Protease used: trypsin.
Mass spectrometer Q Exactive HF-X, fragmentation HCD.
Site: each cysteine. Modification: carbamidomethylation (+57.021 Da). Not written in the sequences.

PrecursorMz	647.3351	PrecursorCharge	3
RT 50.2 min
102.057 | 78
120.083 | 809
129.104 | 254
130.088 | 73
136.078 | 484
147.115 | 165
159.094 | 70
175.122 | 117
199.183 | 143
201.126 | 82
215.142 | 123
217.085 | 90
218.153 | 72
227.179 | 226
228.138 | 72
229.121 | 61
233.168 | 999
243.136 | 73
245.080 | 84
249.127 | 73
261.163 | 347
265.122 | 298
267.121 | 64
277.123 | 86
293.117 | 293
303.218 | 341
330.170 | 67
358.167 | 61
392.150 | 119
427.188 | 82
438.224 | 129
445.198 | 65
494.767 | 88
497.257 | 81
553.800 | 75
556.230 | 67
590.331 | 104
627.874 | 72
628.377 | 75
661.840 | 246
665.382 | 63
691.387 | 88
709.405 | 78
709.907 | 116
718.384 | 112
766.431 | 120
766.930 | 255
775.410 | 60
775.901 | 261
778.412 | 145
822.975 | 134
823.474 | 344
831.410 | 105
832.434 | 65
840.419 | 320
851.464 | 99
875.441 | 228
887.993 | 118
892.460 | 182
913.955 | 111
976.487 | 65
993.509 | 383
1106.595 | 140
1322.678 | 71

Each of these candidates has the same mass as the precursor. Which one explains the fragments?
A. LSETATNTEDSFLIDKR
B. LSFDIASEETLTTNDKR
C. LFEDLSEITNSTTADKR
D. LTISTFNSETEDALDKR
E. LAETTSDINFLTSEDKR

C, sequence LFEDLSEITNSTTADKR.

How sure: 99%
What each peak is:
m/z 102.057: imm. E
m/z 120.083: imm. F
m/z 175.122: y1
m/z 201.126: int(LS)
m/z 215.142: int(IT)
m/z 217.085: int(SE)
m/z 229.121: int(DL)
m/z 233.168: a2
m/z 243.136: int(EI)
m/z 245.080: int(ED)
m/z 249.127: int(FE-CO)
m/z 261.163: b2
m/z 277.123: int(FE)
m/z 303.218: y2
m/z 330.170: int(LSE)
m/z 358.167: int(EDL)
m/z 392.150: int(FED)
m/z 438.224: y8-NH3++
m/z 445.198: int(EDLS)
m/z 497.257: y9++
m/z 553.800: y10++
m/z 590.331: y5
m/z 661.840: y12++
m/z 691.387: y6
m/z 718.384: y13++
m/z 775.901: y14++
m/z 778.412: y7
m/z 831.410: y15-H2O++
m/z 840.419: y15++
m/z 875.441: y8-NH3
m/z 892.460: y8
m/z 913.955: y16++
m/z 976.487: y9-NH3
m/z 993.509: y9
m/z 1106.595: y10
m/z 1322.678: y12